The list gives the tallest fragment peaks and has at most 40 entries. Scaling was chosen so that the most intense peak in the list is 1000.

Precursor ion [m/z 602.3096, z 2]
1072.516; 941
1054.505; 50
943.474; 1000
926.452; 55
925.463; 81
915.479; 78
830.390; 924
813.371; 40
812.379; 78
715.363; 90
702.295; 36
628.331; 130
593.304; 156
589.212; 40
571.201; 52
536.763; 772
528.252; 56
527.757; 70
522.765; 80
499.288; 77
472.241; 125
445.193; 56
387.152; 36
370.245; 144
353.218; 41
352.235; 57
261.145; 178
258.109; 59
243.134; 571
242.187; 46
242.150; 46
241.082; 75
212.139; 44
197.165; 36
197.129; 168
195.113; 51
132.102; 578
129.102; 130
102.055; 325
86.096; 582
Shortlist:
1. KLQEESDLEL 0.99
Formula: C51H86N12O21; Precursor error: +1.3 ppm; Backbone bonds with an ion: 8 of 9; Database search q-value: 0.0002; Protein match: Eukaryotic translation initiation factor 3 subunit J (EIF3J, O75822); Position in protein: 122-131; Species: Homo sapiens; Residues whose order the peaks leave open: K1-L2
Fragment ions: 86.10 = imm L/I, 102.06 = imm E, 132.10 = y1, 242.15 = LQ internal, 242.19 = b2, 243.13 = y2-H2O, 258.11 = QE internal, 261.15 = y2, 352.24 = b3-H2O, 353.22 = b3-NH3, 370.25 = b3, 387.15 = QEE internal, 445.19 = ESDL internal, 472.24 = b8++, 499.29 = b4, 527.76 = b9-H2O++, 528.25 = b9-NH3++, 536.76 = b9++, 593.30 = precursor-H2O++, 628.33 = b5, 715.36 = b6, 812.38 = b7-H2O, 813.37 = b7-NH3, 830.39 = b7, 915.48 = a8, 925.46 = b8-H2O, 926.45 = b8-NH3, 943.47 = b8, 1054.51 = b9-H2O, 1072.52 = b9

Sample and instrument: The specimen is from Homo sapiens. Conditions of this sample: run type: fraction series; strain: SK-N-MC expressing HLA-A*02:01; material: cells; health: Ewing sarcoma; treatment: interferon gamma; dose: 100 IU/mL; time: 24 h; extract: HLA class I peptides (bb7.2 immunoprecipitation); fraction: 9. Prep note: protease digestion skipped. Acquisition details: instrument Orbitrap Fusion, fragmentation HCD.